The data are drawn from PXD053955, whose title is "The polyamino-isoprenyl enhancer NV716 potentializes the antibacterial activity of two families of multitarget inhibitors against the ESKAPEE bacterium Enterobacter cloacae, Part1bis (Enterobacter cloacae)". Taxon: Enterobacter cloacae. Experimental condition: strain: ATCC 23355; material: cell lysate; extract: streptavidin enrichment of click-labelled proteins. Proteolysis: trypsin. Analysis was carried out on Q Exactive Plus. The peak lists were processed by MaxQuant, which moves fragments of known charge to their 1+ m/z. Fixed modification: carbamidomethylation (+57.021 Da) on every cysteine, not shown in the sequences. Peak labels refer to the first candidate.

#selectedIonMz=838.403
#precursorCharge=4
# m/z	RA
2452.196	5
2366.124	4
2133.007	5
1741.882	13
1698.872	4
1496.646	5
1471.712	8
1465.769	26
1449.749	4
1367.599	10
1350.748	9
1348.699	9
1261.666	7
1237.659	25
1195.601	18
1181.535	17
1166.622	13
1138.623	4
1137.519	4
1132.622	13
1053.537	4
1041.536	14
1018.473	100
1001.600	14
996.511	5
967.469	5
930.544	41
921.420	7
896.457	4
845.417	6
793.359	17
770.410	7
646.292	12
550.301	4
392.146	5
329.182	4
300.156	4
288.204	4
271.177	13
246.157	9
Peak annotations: y(2) = 246.16 | y(6) = 646.29 | y(7) = 793.36 | y(8) = 921.42 | y(9) = 1018.47 | y(10) = 1181.54 | y(12) = 1367.60 | y(13) = 1496.65 | b(2) = 271.18 | b(8) = 996.51 | b(9) = 1053.54 | b(10) = 1166.62 | b(11) = 1237.66 | b(12) = 1350.75 | b(13) = 1465.77 | b(15) = 1741.88 | a(10) = 1138.62 | AID internal = 300.16 | DFE internal = 392.15
Candidates:
* VK(+43.01)PIRDEDGLAIDFEIEGEYPQFGNNDAR, fairly high, 85%
* (+43.01)-VKPIRDEDGLAIDFEIEGEYPQFGNNDAR, very low, 5%
Too few site-determining ions to place the modification firmly.
Intensity explained: 62%
Bonds covered: 16 of 28
Neutral mass: 3349.583 Da
Order not fixed by the main ion series: V1-K2, P3-D8, F14-E15, G18-E19, G24-D27, A28-R29